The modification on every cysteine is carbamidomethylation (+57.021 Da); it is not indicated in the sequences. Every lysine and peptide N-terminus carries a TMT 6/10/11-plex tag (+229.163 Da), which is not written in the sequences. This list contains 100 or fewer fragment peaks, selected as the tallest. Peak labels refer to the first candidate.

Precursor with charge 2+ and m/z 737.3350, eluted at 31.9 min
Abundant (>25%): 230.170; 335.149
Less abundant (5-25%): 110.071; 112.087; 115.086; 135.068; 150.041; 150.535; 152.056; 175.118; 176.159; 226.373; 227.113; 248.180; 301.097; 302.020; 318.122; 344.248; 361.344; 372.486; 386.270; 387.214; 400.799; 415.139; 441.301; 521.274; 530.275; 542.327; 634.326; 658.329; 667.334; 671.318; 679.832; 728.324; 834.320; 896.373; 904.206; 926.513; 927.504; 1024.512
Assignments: 335.149 (y2) | 230.170 (whole tag) | 175.118 (y1) | 1024.512 (b5) | 112.087 (R-NH3 immonium) | 386.270 (b1) | 926.513 (b5-H3PO4) | 521.274 (b6-H3PO4^2+) | 318.122 (y2-NH3) | 834.320 (y6-H3PO4) | 728.324 (parent-H2O^2+)
Matches:
* RRWS(ph)EDCR (prob. 0.99)
PTMs: phosphorylation on S4; Chemical formula: C54[13C]4H94N20[15N]O20PS; Precursor mass error: +0.5 ppm; Bonds covered: 4 of 7; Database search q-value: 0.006; Protein's organism: Homo sapiens; Order taken from the database: R2-E5

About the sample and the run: The material is from Homo sapiens. Recorded for this sample: strain: KKU-213; material: biliary tract cancer cells; extract: IMAC phosphopeptide enrichment. The protease used was trypsin. Mass spectrometer used: Q Exactive.